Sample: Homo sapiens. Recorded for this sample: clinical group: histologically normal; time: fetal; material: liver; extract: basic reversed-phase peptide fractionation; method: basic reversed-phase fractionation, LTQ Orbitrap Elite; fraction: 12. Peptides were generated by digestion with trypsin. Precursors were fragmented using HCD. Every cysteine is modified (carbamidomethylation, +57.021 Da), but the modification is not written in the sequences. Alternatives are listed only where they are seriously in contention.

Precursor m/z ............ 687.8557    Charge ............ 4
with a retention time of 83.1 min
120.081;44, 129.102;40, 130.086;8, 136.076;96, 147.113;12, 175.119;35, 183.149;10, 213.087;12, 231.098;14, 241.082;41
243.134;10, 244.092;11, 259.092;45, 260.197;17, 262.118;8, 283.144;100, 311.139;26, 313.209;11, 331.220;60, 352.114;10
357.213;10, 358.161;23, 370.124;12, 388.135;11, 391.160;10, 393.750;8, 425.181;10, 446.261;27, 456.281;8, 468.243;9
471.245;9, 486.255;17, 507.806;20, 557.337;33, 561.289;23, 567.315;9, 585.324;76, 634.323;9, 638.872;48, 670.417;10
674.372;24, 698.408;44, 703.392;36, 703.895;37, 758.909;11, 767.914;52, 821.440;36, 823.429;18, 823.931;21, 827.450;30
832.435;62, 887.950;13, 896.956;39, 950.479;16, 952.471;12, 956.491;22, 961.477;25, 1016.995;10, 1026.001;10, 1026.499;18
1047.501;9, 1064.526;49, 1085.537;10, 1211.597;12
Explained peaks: 175.119: y1+ +R | 331.220: y2+ +R | 393.750: y6++ | 507.806: y8++ +VE | 557.337: y9++ +V | 638.872: y10++ +Y | 703.392: y11++ +E | 767.914: y12++ +E | 832.435: y13++ +E | 896.956: y14++ +E | 961.477: y15++ +E | 1026.001: y16++ +E | 357.213: b3+ +KVE | 486.255: b4+ +E | 585.324: b5+ +V | 698.408: b6+ +L | 827.450: b7+ +E | 956.491: b8+ +E | 1085.537: b9+ +E | 313.209: y2-H2O+ | 758.909: y12-H2O++ | 823.429: y13-H2O++ | 887.950: y14-H2O++ | 952.471: y15-H2O++ | 1016.995: y16-H2O++ | 468.243: b4-H2O+ | 567.315: b5-H2O+ | 670.417: a6+ | 231.098: internal EE-CO | 241.082: internal EE-H2O | 243.134: internal LE | 259.092: internal EE | 358.161: internal VEE | 370.124: internal EEE-H2O | 388.135: internal EEE | 456.281: internal VVEK | 471.245: internal EEVL | 136.076: immonium Y | 703.895: y11++ isotope | 823.931: y13-H2O++ isotope | 1026.499: y16++ isotope
Call: KVEEVLEEEEEEYVVEKVLDRR
Assignment confidence: secure, 99%
Elemental formula: C119H194N30O44; Theoretical neutral mass: 2747.3865 Da; Backbone bonds with an ion: 15 of 21; Neutral mass: 2747.394 Da; Order not shown by the fragments: K1-E3, V15-E16, K17-D20